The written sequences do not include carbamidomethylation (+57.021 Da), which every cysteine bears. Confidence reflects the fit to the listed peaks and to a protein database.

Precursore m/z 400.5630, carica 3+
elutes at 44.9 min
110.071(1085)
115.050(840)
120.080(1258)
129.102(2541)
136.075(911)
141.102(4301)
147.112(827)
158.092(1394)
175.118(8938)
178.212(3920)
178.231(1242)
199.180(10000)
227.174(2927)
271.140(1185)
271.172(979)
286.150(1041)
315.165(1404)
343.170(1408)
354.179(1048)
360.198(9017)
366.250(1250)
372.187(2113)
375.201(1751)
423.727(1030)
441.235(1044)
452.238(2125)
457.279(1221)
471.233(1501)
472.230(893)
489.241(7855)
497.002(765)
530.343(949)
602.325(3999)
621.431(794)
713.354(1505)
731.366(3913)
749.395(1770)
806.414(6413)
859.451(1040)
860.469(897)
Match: LIK[+114.0429]ELEGQR, firm
Molecular formula: C51H90N16O17
Precursor error: +0.2 ppm
Explained intensity: 57%
Cleavages seen: 6 of 8
Protein match: Centrosome-associated protein CEP250 (CEP250, Q9BV73)
Protein's organism: Homo sapiens
Precursor neutral mass: 1198.667 Da
Order not shown by the fragments: G7-Q8
Labelled peaks:
- 158.09: y1-NH3
- 175.12: y1
- 199.18: a2
- 227.17: b2
- 286.15: y2-NH3
- 343.17: y3-NH3
- 354.18: K[+114.0429]E-H2O internal
- 360.20: y3
- 372.19: K[+114.0429]E internal
- 471.23: y4-H2O
- 489.24: y4
- 602.33: y5
- 713.35: y6-H2O
- 731.37: y6

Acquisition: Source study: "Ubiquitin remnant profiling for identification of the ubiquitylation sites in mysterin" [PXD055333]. Species of origin: Homo sapiens. enzyme=trypsin. MS instrument: Orbitrap Fusion Lumos | fragmentation: HCD.